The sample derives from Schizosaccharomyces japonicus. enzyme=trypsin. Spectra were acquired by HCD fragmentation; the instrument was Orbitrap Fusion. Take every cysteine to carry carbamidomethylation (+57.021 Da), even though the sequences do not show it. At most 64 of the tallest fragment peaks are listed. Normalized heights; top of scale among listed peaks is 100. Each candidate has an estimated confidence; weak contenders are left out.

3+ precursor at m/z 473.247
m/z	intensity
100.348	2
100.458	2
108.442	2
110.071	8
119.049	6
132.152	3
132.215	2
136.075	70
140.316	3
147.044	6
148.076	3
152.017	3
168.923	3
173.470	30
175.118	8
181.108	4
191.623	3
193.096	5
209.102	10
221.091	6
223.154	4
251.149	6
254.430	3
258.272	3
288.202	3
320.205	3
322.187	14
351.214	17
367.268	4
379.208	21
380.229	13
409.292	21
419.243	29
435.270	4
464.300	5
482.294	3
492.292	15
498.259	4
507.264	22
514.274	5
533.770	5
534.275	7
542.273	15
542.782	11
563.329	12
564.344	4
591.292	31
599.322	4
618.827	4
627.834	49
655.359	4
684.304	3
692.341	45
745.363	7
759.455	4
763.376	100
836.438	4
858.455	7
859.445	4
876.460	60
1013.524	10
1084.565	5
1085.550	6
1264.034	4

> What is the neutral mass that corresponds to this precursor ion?
Using (m/z − 1.00728) × 3, the mass is 1416.719 Da.

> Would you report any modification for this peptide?
Nope.

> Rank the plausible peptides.
YGIAHLATGDMLR
How sure: confident

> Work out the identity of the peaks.
110.071 imm. H
136.075 imm. Y
175.118 y1+
181.108 internal-AH-CO
193.096 a2+
209.102 internal-AH
221.091 b2+
223.154 internal-HL-CO
251.149 internal-HL
288.202 y2+
322.187 internal-IAH
379.208 internal-GIAH
419.243 y3+
435.270 internal-IAHL
498.259 y9-H2O++
507.264 y9++
514.274 a5+
534.275 y4+
542.273 b5+
542.782 y10++
591.292 y5+
599.322 y11++
618.827 y12-H2O++
627.834 y12++
655.359 b6+
692.341 y6+
745.363 y7-H2O+
763.376 y7+
858.455 y8-H2O+
876.460 y8+
1013.524 y9+
1084.565 y10+

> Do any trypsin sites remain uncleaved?
It has none.

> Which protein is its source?
Adenylate kinase (adk1, B6JZJ8), residues 27 to 39.

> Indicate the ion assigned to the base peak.
The peak at m/z 763.376 belongs to y7+, i.e. the last 7 residues (ATGDMLR), charge 1+.